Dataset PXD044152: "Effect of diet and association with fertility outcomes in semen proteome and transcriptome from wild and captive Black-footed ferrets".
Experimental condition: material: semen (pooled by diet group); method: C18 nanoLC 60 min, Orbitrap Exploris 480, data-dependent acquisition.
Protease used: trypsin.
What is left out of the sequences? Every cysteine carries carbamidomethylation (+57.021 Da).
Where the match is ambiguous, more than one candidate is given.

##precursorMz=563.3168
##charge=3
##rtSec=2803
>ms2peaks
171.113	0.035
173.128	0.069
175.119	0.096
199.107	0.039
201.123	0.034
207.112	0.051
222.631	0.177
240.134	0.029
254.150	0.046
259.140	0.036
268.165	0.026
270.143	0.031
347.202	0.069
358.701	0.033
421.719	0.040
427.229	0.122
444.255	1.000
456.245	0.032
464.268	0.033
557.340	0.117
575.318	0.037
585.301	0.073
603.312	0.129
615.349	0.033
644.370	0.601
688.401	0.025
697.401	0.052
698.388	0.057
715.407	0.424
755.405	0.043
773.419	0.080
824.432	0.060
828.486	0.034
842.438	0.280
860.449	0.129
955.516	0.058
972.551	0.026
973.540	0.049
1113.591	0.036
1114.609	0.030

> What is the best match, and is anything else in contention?
* TPIGSFLGSLASLPATR	0.99

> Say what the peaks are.
  171.11 a2
  173.13 internal SL-CO
  175.12 y1
  199.11 b2
  201.12 internal SL
  222.63 y4²⁺
  259.14 y2-NH3
  268.17 internal PIG
  270.14 internal PAT
  347.20 y3
  427.23 y4-NH3
  444.26 y4
  456.25 b5
  557.34 y5
  575.32 a6
  585.30 b6-H2O
  603.31 b6
  615.35 internal PIGSFL
  644.37 y6
  697.40 y7-H2O
  698.39 b7-H2O
  715.41 y7
  755.41 b8-H2O
  773.42 b8
  828.49 y8
  842.44 b9-H2O
  860.45 b9
  955.52 b10-H2O
  972.55 y10
  973.54 b10
  1113.59 b12-H2O

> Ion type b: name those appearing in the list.
b2, b5, b6, b8, b9 and b10.

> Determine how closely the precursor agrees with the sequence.
The theoretical m/z is 563.3174, which gives an error of -1.1 ppm.